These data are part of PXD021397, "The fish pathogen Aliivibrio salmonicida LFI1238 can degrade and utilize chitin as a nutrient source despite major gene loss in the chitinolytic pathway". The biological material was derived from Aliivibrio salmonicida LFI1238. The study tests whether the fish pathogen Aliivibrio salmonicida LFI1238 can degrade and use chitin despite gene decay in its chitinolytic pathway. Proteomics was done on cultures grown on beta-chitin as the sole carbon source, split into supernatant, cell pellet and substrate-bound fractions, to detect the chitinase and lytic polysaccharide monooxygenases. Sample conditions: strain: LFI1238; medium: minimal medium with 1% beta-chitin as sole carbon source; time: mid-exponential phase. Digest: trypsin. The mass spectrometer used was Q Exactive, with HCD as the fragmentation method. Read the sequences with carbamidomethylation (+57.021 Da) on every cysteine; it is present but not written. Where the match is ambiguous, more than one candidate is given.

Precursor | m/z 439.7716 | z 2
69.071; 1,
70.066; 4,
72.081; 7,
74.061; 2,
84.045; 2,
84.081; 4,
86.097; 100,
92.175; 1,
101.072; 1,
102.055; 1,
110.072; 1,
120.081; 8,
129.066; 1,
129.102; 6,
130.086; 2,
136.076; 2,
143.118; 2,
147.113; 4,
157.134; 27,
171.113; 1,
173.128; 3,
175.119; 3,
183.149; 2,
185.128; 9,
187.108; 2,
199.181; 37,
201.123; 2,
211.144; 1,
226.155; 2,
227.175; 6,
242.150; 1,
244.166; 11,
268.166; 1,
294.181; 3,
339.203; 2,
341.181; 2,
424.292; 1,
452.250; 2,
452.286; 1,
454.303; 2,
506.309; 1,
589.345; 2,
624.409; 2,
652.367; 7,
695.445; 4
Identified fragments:
| m/z | ion |
|---|---|
| 74.061 | imm. T |
| 84.081 | imm. K-NH3 |
| 86.097 | imm. L/I |
| 120.081 | imm. F |
| 129.102 | y1-H2O+ |
| 130.086 | y1-NH3+ |
| 143.118 | int. LG-CO |
| 147.113 | y1+ |
| 171.113 | int. LG |
| 173.128 | int. IS-CO |
| 199.181 | a2+ |
| 201.123 | int. IS |
| 227.175 | b2+ |
| 294.181 | y2+ |
| 452.250 | y4+ |
| 652.367 | y6+ |
Assignment: LISLGTFK (almost certain, 98%)
Formula: C42H71N9O11; Observed mass: 877.529 Da